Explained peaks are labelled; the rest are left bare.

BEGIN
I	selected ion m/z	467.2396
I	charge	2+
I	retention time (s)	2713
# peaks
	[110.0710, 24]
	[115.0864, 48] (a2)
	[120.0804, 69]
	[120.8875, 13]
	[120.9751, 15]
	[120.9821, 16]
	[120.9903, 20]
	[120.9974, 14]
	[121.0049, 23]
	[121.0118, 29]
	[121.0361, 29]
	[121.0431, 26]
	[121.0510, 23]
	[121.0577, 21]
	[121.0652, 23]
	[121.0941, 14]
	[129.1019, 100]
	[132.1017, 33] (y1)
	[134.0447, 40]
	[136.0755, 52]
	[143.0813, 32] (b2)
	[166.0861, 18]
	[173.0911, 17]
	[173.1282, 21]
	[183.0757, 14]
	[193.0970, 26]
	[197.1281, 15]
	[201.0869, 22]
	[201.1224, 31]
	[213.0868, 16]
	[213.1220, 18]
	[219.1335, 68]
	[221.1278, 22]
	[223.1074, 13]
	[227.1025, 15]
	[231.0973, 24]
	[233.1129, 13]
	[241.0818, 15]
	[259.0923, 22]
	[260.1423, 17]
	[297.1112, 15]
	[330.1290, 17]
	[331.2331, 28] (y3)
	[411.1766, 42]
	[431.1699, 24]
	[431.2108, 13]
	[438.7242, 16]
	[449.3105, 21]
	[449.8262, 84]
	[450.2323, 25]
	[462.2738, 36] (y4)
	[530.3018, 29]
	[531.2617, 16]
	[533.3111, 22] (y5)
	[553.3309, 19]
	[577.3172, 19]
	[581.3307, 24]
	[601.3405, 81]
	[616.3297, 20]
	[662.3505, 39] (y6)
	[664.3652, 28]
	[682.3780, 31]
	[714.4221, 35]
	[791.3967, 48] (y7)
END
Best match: AAEEAMKAL
Assignment confidence: confident, 99%
Modifications: none
Molecular formula: C39H68N10O14S
Theoretical neutral mass: 932.4637 Da
Mass error: +1.0 ppm
Matched intensity: 16%
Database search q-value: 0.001
Protein: Double-stranded RNA-specific adenosine deaminase (ADAR, P55265)
Position in protein: 672-680
Protein's organism: Homo sapiens
Residues whose order the peaks leave open: K7-A8

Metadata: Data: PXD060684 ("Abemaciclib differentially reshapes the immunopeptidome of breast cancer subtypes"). Organism: Homo sapiens. Take into account that no protease digestion was applied to these peptides. The mass spectrometer was LTQ FT.